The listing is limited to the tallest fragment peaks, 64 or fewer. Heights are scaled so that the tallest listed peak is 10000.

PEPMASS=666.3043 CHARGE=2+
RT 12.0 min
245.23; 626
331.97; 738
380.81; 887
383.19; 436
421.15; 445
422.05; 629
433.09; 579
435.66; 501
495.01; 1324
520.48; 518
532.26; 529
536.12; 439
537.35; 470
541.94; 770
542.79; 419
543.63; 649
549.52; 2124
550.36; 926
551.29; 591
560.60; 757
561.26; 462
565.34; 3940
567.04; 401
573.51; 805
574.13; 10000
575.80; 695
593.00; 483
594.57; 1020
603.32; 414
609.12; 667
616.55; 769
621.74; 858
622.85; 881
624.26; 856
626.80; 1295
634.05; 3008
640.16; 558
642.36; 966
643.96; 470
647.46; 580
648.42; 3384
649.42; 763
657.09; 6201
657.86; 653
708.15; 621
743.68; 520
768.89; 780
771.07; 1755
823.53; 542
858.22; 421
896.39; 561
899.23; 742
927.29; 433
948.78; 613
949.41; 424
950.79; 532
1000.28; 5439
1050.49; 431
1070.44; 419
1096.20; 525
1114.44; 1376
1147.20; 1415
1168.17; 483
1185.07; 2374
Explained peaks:
ion	m/z
b3	331.97
y3	380.81
b4	433.09
y4	495.01
y9²⁺	574.13
y10-H2O²⁺	621.74
y5	624.26
precursor-H2O²⁺	657.09
b6	708.15
y6	771.07
y7	899.23
y8	1000.28
b9-H2O	1096.20
b9	1114.44
y9	1147.20
b10-NH3	1168.17
b10	1185.07
Sequence: AIM(ox)TQM(ox)ENYAK, probability 99%
Modifications: oxidation on M3 and oxidation on M6; Chemical formula: C55H90N14O20S2; Calculated mass: 1330.5897 Da; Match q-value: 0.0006; Precursor neutral mass: 1330.594 Da; Order taken from the database: A1-I2

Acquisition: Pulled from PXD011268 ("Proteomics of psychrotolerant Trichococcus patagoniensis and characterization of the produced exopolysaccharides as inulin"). The specimen is from Trichococcus patagoniensis. Sample details: strain: DSM 18806T; material: cells; treatment: growth at 0 °C; extract: French press lysate, in-gel tryptic digest; fraction: gel slice c. Proteins were digested with trypsin. The instrument was LTQ Orbitrap, and the fragmentation method was CID. The fragment scans are low resolution (about ±0.5 m/z).